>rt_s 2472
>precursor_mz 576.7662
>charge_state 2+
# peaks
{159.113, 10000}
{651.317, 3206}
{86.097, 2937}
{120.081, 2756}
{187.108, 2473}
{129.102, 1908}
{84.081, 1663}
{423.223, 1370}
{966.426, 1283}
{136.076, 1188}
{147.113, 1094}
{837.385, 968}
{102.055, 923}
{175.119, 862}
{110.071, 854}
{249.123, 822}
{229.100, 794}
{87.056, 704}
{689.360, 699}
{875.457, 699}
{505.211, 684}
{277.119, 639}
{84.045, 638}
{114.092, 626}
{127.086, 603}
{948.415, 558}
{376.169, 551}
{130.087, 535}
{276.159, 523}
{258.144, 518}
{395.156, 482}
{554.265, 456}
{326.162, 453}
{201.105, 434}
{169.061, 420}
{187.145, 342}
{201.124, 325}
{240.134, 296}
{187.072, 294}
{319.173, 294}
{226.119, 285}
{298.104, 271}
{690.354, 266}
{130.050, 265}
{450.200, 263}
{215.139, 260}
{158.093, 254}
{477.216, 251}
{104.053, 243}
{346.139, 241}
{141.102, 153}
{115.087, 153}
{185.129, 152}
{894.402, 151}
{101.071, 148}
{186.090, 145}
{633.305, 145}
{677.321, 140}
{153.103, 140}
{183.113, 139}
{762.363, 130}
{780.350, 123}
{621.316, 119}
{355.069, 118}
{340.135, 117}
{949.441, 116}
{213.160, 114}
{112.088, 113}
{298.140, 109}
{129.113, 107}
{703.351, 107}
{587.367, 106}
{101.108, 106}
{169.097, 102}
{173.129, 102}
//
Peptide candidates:
- SVEGEPMFEK [secure, 99%]
PTMs: none
Theoretical neutral mass: 1151.5169 Da
Precursor error: +0.8 ppm
Share of listed intensity explained: 70%
Cleavages seen: 8 of 9
Precursor neutral mass: 1151.518 Da
Residues whose order the peaks leave open: S1-V2
Fragment matches:
- immonium E-H2O, 84.05
- immonium K-NH3, 84.08
- immonium K, 101.11
- immonium E, 102.06
- immonium M, 104.05
- immonium F, 120.08
- y1-H2O+, 129.10
- y1-NH3+, 130.09
- y1+, 147.11
- a2+, 159.11
- int. EG-H2O, 169.06
- b2-H2O+, 169.10
- int. EG, 187.07
- b2+, 187.11
- int. PM-CO, 201.11
- int. PM, 229.10
- int. FE-CO, 249.12
- y2-H2O+, 258.14
- y2+, 276.16
- int. FE, 277.12
- b3-H2O+, 298.14
- y5++, 326.16
- int. PMF, 376.17
- y3+, 423.22
- int. EPMF, 505.21
- y4+, 554.27
- y5-H2O+, 633.31
- y5+, 651.32
- y6+, 780.35
- y7+, 837.39
- y8-H2O+, 948.42
- y8+, 966.43

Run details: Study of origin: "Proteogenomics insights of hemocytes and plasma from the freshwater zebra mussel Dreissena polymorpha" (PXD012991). The biological source of the sample is Dreissena polymorpha. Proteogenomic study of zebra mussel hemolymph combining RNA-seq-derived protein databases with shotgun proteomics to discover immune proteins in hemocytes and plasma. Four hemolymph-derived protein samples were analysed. Cleavage enzyme: trypsin. Spectra from Q Exactive.